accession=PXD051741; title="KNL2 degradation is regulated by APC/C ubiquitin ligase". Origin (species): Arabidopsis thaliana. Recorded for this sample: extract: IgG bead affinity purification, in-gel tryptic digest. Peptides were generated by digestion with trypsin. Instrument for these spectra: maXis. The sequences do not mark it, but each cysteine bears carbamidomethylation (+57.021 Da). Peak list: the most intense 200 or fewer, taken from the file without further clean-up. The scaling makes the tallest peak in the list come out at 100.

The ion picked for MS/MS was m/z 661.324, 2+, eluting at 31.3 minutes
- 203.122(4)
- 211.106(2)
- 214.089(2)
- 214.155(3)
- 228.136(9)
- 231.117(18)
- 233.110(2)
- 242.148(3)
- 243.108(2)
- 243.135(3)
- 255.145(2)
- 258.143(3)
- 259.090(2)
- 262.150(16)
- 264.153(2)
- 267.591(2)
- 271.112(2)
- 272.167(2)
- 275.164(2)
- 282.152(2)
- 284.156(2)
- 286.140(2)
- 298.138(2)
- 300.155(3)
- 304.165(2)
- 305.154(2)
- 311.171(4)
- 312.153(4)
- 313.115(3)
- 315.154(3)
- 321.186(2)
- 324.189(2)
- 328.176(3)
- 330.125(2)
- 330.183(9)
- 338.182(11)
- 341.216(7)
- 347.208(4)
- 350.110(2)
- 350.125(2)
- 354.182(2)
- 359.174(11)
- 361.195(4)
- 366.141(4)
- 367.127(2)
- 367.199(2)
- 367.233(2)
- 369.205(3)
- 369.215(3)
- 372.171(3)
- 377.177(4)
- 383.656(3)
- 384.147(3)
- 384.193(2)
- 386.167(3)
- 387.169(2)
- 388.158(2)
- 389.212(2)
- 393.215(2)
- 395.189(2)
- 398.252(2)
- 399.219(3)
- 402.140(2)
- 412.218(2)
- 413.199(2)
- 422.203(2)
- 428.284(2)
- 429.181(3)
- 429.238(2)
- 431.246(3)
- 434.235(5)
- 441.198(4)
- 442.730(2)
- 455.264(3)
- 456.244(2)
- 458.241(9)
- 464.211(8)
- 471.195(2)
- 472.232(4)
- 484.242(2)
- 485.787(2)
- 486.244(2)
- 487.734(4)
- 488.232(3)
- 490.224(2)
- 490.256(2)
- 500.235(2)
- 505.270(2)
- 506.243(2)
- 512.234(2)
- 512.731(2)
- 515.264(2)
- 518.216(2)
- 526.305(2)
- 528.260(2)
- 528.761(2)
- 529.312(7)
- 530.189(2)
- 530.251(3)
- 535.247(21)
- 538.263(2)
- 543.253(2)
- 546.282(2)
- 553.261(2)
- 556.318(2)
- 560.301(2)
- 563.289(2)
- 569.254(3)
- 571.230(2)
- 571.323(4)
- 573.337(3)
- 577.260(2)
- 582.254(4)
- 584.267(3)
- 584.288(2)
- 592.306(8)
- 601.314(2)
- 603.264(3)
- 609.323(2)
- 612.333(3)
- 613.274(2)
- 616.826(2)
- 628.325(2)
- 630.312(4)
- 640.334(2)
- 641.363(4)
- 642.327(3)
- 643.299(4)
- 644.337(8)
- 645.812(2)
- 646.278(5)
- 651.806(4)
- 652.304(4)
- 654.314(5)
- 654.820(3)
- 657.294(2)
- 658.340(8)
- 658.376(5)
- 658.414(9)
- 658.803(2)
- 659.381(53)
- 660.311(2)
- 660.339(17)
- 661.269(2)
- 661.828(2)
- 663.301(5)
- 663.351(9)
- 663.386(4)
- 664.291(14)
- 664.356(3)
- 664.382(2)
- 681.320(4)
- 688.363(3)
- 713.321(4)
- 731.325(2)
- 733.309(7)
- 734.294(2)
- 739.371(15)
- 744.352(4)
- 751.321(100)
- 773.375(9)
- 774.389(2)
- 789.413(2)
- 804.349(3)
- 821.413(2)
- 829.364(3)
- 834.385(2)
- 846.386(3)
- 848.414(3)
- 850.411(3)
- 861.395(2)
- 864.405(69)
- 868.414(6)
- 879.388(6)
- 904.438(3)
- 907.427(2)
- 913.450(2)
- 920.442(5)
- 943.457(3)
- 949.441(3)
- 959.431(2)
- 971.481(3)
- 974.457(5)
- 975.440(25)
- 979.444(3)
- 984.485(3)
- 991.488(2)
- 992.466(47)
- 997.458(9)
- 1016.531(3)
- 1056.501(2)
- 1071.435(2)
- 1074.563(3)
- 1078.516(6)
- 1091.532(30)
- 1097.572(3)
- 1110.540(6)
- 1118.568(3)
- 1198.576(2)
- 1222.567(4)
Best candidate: VMVQISEASDSR
Assignment confidence: 0.99
Alternatives: -
Mods: none
Calculated mass: 1320.6344 Da
Bond coverage: 10 of 11
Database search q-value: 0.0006
Stretches of unproven order: S11-R12
Marked peaks: 262.150 (y2) | 377.177 (y3) | 464.211 (y4) | 535.247 (y5) | 664.291 (y6) | 751.321 (y7) | 864.405 (y8) | 992.466 (y9) | 1091.532 (y10) | 1222.567 (y11) | 231.117 (b2) | 330.183 (b3) | 458.241 (b4) | 571.323 (b5) | 359.174 (y3-H2O) | 518.216 (y5-NH3) | 646.278 (y6-H2O) | 733.309 (y7-H2O) | 734.294 (y7-NH3) | 846.386 (y8-H2O) | 974.457 (y9-H2O) | 975.440 (y9-NH3) | 487.734 (y9-H2O 2+) | 203.122 (a2) | 214.155 (QI-CO internal) | 228.136 (VQ internal) | 242.148 (QI internal) | 341.216 (VQI internal) | 488.232 (y9-H2O 2+ isotope)